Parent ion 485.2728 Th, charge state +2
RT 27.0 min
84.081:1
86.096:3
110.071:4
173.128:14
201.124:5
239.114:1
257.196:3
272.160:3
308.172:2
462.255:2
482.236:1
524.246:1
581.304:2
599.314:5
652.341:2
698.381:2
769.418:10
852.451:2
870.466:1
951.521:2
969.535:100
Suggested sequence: SLAVHTDKV, probability 99%
PTMs: none
Formula: C42H72N12O14
Mass error: +2.0 ppm
Intensity explained: 93%
Bonds covered: 5 of 8
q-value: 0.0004
Protein: Periodic tryptophan protein 1 homolog (PWP1, Q13610)
Species: Homo sapiens
Measured neutral mass: 968.531 Da
Matched peaks: 462.255 y4, 599.314 y5 +H, 698.381 y6 +V, 769.418 y7 +A, 201.124 b2 +SL, 272.160 b3 +A, 852.451 b8, 581.304 y5-18, 173.128 a2, 969.535 parent, 308.172 AVH internal, 482.236 HTDK internal, 84.081 Imm-K-17, 86.096 Imm-L/I, 110.071 Imm-H

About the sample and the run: The biological source of the sample is Homo sapiens. Sample details: run type: fraction series; strain: SK-N-MC expressing HLA-A*02:01; material: cells; health: Ewing sarcoma; treatment: untreated; extract: HLA class I peptides (bb7.2 immunoprecipitation); fraction: 2. Digestion protocol: none (no protease). The instrument used was Orbitrap Fusion.